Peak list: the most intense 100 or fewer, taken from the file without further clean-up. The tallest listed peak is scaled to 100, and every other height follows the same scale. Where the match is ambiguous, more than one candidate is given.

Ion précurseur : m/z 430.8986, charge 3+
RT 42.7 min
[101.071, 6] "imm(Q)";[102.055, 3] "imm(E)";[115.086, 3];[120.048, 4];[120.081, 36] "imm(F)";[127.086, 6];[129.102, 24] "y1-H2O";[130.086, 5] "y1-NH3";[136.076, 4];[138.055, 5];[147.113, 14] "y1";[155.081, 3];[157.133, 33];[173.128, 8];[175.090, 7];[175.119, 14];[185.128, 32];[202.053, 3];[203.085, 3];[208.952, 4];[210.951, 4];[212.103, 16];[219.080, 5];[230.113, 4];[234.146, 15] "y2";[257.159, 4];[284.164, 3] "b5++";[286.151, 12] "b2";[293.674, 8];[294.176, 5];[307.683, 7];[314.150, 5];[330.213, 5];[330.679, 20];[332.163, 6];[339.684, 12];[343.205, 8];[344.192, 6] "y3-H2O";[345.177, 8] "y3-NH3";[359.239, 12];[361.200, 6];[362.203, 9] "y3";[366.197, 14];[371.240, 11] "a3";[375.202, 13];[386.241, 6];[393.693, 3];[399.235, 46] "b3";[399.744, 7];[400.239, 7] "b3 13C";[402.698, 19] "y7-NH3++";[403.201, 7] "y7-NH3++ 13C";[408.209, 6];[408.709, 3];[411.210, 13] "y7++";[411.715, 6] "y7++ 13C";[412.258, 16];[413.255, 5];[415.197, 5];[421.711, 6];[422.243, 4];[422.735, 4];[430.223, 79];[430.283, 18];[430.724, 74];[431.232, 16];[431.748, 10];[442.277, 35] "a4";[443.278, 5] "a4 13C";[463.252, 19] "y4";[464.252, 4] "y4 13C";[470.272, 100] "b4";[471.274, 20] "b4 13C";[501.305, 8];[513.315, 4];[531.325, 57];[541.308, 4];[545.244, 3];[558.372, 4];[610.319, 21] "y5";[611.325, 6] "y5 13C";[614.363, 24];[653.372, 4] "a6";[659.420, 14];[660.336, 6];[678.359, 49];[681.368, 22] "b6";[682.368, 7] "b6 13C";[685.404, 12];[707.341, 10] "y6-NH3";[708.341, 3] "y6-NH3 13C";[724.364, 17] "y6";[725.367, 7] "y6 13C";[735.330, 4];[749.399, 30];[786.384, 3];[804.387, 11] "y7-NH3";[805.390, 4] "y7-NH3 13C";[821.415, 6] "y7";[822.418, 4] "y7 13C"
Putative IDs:
#1 RELAPNFTQSK, probability 0.99
Theoretical neutral mass: 1289.6728 Da | Precursor error: +0.9 ppm | Share of listed intensity explained: 42% | Bond coverage: 9 of 10
Probable co-eluting peptide: LAM[+15.9949]TAAIR (2+, m/z 431.74): y1 175.119 | b2 185.128 | b3 332.163 | y3 359.239 | y5 531.325 | y6 678.359 | y7 749.399

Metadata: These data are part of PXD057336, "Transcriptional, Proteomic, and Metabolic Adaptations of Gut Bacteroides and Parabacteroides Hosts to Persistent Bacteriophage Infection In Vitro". Digest: trypsin. Tandem mass spectra were obtained on Orbitrap Exploris 480 by means of HCD fragmentation.